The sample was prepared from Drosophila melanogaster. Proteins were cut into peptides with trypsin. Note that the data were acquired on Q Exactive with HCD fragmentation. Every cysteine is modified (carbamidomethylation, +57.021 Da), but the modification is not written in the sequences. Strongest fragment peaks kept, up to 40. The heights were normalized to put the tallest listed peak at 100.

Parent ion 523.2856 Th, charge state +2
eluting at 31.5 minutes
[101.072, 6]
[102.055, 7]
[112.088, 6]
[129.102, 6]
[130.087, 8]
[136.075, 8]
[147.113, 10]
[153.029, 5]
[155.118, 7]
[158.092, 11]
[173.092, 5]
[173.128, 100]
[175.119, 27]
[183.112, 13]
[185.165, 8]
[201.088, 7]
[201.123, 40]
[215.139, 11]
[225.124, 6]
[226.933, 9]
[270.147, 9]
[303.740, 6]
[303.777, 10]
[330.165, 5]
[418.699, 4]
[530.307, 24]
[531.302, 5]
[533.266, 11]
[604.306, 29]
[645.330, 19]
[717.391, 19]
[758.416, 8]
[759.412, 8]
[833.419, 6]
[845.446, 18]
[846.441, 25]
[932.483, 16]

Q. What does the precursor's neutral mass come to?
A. Neutral mass: 1044.557 Da; formula: (m/z − 1.00728) × 2.

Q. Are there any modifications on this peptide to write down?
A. Negative.

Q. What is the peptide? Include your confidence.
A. LSSLDQNIR (confidence 99%)

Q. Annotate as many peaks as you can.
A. 175.119 is y1, 530.307 is y4, 645.330 is y5, 758.416 is y6, 845.446 is y7, 932.483 is y8, 201.123 is b2, 158.092 is y1-NH3, 183.112 is b2-H2O, 270.147 is b3-H2O, 173.128 is a2, 101.072 is imm. Q, 112.088 is imm. R-NH3
Probable second peptide in the scan: SLELAEQTR (2+), giving 330.165 is b3, 533.266 is y4, 604.306 is y5, 717.391 is y6